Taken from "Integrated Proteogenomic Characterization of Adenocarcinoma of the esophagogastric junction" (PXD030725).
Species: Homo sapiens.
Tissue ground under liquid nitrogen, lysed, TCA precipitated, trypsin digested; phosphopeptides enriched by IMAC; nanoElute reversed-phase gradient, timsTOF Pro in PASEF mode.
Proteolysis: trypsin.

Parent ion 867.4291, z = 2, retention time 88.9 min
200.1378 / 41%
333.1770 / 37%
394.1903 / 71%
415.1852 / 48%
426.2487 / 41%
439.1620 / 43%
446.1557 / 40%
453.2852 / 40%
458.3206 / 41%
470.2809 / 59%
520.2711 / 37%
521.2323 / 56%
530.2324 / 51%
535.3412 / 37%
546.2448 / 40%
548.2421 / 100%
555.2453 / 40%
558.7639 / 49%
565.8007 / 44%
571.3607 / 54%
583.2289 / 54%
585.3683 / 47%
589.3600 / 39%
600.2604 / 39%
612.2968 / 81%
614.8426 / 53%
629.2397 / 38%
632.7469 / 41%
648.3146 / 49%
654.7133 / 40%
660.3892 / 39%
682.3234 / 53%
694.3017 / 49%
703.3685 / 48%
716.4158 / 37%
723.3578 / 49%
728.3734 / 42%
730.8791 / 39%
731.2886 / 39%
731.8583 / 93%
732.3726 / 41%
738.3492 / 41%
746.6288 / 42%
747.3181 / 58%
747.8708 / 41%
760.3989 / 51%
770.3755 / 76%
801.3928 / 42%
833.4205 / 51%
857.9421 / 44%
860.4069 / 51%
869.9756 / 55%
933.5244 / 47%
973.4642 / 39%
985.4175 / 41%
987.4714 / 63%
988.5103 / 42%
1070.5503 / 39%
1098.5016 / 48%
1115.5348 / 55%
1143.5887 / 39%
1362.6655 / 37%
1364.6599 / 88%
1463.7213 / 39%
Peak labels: 548.2421 y4, 747.3181 b7, 583.2289 b6-NH3, 860.4069 b8, 530.2324 y4-H2O, 760.3989 y6, 415.1852 b4, 600.2604 b6
Candidate: GDLENAFLNLVQC[Carbamidomethyl]IQ - 0.60 / anything else - 0.40